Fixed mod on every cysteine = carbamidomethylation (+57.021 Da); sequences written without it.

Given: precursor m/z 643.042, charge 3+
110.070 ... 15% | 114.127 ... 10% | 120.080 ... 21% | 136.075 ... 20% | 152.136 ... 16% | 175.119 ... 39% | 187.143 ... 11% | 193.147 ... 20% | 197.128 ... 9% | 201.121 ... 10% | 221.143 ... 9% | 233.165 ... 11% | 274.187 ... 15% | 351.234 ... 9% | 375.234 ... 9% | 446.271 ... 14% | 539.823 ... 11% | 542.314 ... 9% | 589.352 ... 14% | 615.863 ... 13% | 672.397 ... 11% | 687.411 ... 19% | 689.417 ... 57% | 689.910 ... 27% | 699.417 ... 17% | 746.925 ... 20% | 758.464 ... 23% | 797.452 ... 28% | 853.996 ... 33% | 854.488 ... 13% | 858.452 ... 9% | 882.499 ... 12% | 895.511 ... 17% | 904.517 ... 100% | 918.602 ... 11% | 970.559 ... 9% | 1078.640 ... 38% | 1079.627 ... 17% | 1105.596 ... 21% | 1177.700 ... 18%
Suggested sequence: (+32.06)-STLTDSLVCK(+32.06)AGIIASAR (prob. 90%)
Modified residues: a deuterated dimethyl label on the N-terminus and a deuterated dimethyl label on K10
Protein match: Elongation factor 2 (Eef2, P58252)
Stretches of unproven order: S6-L7, G12-A17
Fragment matches:
175.12	y1
193.15	a2
201.12	internal SL
221.14	b2
539.82	y10^2+
589.35	y11^2+
687.41	y7
689.42	y13^2+
746.93	y14^2+
758.46	y8
797.45	y15^2+
854.00	y16^2+
895.51	y17-18^2+
904.52	y17^2+
918.60	y9
1078.64	y10
1177.70	y11

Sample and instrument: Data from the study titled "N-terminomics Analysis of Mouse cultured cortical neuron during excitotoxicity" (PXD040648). Taxon: Mus musculus. Sample conditions: strain: C57BL/6; material: primary cortical neurons (embryonic, 7 days in vitro); medium: neurobasal medium with B27; extract: N-terminal peptide enrichment (TAILS); fraction: fraction 2. For digestion, trypsin was used. Instrument = LTQ Orbitrap; fragmentation = HCD.